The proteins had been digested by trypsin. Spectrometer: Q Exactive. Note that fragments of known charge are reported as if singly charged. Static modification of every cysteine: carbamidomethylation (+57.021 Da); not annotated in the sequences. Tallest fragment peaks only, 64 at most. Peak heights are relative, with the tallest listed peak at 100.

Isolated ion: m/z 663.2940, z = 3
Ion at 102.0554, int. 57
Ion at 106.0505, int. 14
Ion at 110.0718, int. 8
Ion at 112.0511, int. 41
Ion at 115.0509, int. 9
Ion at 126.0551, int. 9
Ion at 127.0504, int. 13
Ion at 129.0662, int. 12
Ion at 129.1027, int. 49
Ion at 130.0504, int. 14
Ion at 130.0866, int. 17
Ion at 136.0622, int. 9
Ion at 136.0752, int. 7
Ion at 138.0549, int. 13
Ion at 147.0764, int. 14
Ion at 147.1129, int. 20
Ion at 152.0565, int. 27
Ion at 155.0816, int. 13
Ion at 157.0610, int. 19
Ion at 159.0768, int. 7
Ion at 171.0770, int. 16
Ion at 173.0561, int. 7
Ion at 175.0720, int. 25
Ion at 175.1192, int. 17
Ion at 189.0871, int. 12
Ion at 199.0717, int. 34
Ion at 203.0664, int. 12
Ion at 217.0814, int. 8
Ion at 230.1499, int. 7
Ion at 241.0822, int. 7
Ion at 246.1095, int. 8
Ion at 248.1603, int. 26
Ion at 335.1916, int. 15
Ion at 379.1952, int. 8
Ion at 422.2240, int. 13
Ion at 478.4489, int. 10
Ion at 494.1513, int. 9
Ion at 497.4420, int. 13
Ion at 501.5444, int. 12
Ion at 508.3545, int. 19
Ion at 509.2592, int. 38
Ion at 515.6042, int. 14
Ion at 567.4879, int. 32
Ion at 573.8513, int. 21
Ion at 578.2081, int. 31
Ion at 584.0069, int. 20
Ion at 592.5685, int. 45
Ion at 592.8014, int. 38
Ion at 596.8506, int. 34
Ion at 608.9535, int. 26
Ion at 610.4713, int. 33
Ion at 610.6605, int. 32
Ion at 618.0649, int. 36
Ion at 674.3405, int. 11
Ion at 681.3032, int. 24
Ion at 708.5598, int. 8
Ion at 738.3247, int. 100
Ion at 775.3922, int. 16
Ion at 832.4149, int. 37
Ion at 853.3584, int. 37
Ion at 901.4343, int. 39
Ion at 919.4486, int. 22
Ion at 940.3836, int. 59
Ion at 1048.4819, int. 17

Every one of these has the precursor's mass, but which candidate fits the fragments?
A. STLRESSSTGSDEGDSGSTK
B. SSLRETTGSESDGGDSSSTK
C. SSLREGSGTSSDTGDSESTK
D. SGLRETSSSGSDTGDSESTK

Select B (SSLRETTGSESDGGDSSSTK).

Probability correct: 99%
Interpreted peaks:
* 102.0554 = imm E
* 129.1027 = y_1-H2O+
* 130.0866 = y_1-NH3+
* 147.0764 = a_2+
* 147.1129 = y_1+
* 157.0610 = b_2-H2O+
* 175.0720 = b_2+
* 230.1499 = y_2-H2O+
* 246.1095 = int TGS
* 248.1603 = y_2+
* 335.1916 = y_3+
* 379.1952 = b_7-H2O++
* 422.2240 = y_4+
* 509.2592 = y_5+
* 674.3405 = b_6+
* 681.3032 = y_7+
* 738.3247 = y_8+
* 775.3922 = b_7+
* 832.4149 = b_8+
* 853.3584 = y_9+
* 901.4343 = b_9-H2O+
* 919.4486 = b_9+
* 940.3836 = y_10+
* 1048.4819 = b_10+